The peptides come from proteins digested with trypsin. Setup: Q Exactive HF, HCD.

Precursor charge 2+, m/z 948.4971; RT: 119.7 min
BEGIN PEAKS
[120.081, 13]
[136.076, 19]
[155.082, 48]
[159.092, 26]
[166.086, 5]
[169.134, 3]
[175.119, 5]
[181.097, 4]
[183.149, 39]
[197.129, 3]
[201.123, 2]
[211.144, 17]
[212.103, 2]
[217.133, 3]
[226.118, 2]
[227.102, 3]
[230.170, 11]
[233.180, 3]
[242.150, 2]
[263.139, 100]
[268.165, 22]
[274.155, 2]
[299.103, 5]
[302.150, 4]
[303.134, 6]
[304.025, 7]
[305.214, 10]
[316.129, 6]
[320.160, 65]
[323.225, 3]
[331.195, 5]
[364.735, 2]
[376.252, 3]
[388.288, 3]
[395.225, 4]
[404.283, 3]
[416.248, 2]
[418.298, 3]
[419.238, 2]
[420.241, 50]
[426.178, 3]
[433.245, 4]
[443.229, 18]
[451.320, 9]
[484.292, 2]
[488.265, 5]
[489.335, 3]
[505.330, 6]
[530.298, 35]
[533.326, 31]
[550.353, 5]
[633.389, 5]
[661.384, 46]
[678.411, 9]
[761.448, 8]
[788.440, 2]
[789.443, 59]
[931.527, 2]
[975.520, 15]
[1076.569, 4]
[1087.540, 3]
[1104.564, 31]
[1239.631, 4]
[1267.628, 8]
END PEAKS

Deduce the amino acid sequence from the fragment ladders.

The precursor appears at m/z 948.4971 with charge 2+; its neutral mass is 1894.980 Da.

y series, reading in from the C-terminus, initial value water plus a proton (19.018):
y1 166.086: +147.068 = F
y2 263.139: +97.053 = P
y3 320.160: +57.021 = G
y4 433.245: +113.085 = L/I
y5 530.298: +97.053 = P
Remaining mass between the last y ion and MH+: 1365.69 = a gap, not read here

Take a proton (1.007) as the start and read the b series from the N-terminus:
b1 420.241: +419.234 = D with the terminal +304.21
b2 533.326: +113.085 = L/I
b3 661.384: +128.058 = Q
b4 789.443: +128.059 = Q
b5 975.520: +186.077 = W
b6 1104.564: +129.044 = E
b7 1267.628: +163.064 = Y

b 1267.628 plus y 530.298 differs from the neutral mass plus two protons by 99.07 = V

Match = [TMTpro]-DIQQWEYVPLGPF, mass (calc.) = 1894.979 Da. Note that the steps do not separate L from I.

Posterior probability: 0.99
Fragment matches: y2 = 263.139 | y3 = 320.160 | b4 = 789.443 | b1 = 420.241 | int(GP) = 155.082 | b3 = 661.384 | int(PL-CO) = 183.149 | y5 = 530.298 | b2 = 533.326 | b6 = 1104.564 | immonium W = 159.092 | int(PLG) = 268.165 | immonium Y = 136.076 | int(PL) = 211.144 | b5 = 975.520 | immonium F = 120.081 | whole tag = 305.214 | b7 = 1267.628 | a4 = 761.448 | int(WE) = 316.129 | a2 = 505.330 | a3 = 633.389 | y1 = 166.086 | y4 = 433.245 | a6 = 1076.569 | y3-H2O = 302.150 | a7 = 1239.631 | b6-NH3 = 1087.540 | int(VP) = 197.129 | int(VP-CO) = 169.134 | int(IQ) = 242.150